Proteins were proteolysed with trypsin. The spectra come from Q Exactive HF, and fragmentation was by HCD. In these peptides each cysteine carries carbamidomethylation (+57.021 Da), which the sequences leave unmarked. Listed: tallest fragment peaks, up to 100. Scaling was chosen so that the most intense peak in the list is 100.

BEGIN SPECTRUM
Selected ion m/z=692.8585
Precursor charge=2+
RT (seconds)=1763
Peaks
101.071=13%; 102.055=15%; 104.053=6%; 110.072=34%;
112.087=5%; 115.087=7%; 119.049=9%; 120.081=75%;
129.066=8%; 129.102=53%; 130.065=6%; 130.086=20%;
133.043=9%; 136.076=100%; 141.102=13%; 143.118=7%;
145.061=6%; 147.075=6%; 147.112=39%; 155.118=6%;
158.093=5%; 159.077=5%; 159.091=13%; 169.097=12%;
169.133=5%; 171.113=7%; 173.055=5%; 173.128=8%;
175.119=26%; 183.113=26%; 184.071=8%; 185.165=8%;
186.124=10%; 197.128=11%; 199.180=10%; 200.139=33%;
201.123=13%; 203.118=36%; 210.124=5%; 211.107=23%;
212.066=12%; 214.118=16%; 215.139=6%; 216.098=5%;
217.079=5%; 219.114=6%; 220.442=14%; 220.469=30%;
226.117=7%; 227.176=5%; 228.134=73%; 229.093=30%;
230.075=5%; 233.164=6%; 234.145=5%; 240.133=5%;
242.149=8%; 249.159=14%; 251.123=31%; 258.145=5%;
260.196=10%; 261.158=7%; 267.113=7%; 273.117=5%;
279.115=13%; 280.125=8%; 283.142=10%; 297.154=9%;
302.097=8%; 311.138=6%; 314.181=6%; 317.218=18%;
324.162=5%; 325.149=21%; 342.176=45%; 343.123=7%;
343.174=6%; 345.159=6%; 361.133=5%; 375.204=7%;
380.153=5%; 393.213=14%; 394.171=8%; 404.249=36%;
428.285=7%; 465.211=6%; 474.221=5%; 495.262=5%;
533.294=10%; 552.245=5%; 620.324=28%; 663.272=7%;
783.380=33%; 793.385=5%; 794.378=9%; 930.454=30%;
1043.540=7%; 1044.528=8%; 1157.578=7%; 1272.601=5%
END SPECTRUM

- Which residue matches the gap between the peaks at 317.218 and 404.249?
  The difference is 87.031, which corresponds to serine (S), residue mass 87.032.

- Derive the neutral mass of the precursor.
  The neutral mass is 1383.702 Da, from (m/z − 1.00728) × 2.

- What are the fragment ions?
  imm(E) 102.055; imm(F) 120.081; y(1)-H2O 129.102; y(1)-NH3 130.086; imm(Y) 136.076; internal-GL-CO 143.118; internal-SG 145.061; y(1) 147.112; internal-GL 171.113; a(2) 200.139; b(2)-H2O 210.124; b(2)-NH3 211.107; b(2) 228.134; internal-NN 229.093; internal-LF-CO 233.164; internal-SGL-H2O 240.133; internal-SGL 258.145; y(2) 260.196; internal-LF 261.158; internal-FY-CO 283.142; internal-FY 311.138; a(3) 314.181; y(3) 317.218; b(3)-H2O 324.162; b(3)-NH3 325.149; b(3) 342.176; internal-SESG 361.133; internal-NLF 375.204; y(4) 404.249; y(5) 533.294; y(6) 620.324; y(7) 783.380; y(8) 930.454; y(9) 1043.540; y(10) 1157.578

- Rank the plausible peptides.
  INNLFYSESGLK (99%)

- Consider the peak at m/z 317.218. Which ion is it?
  Ion y(3) is the peak at m/z 317.218: the last 3 residues (GLK), charge 1+.